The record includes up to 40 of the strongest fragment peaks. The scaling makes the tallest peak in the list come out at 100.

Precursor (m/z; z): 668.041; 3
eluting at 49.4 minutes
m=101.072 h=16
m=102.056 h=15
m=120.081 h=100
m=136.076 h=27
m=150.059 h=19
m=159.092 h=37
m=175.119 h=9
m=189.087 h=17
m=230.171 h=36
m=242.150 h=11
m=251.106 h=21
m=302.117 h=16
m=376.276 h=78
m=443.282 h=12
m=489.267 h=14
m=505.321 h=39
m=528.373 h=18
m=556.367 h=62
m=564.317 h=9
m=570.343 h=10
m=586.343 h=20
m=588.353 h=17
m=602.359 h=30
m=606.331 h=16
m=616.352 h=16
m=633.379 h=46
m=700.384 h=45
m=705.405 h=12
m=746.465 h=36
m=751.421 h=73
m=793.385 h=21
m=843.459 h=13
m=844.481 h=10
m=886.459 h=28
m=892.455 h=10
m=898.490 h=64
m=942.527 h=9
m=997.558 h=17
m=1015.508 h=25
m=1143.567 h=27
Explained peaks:
376.28	y1 +K[TMT6plex]
505.32	y2 +E
633.38	y3 +Q
746.47	y4 +L
586.34	b3 +[TMT6plex]-NLE
700.38	b4 +N
886.46	b5 +W
1015.51	b6 +E
1143.57	b7 +Q
616.35	y3-17
101.07	Q immonium
102.06	E immonium
159.09	W immonium
230.17	intact tag
Top hit: [TMT6plex]-NLENWEQILQEK[TMT6plex] [99%]
Mods: a TMT 6/10/11-plex tag on the N-terminus and a TMT 6/10/11-plex tag on K12
Formula: C84[13C]8H146N20[15N]2O27
Calculated mass: 2001.0937 Da
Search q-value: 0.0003
Protein match: Dmx-like 2 (Dmxl2, F1M3W5)
Position in protein: 2548-2559
Taxon: Rattus norvegicus
Measured neutral mass: 2001.101 Da

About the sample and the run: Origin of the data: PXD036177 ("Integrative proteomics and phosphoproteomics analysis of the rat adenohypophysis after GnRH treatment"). The sample comes from Rattus norvegicus. The sample: material: adenohypophysis; multiplexed conditions: negative control and GnRH (gonadorelin) treated. Digestion protease: trypsin. The peptide ions were fragmented by HCD; the mass spectrometer was Q Exactive HF.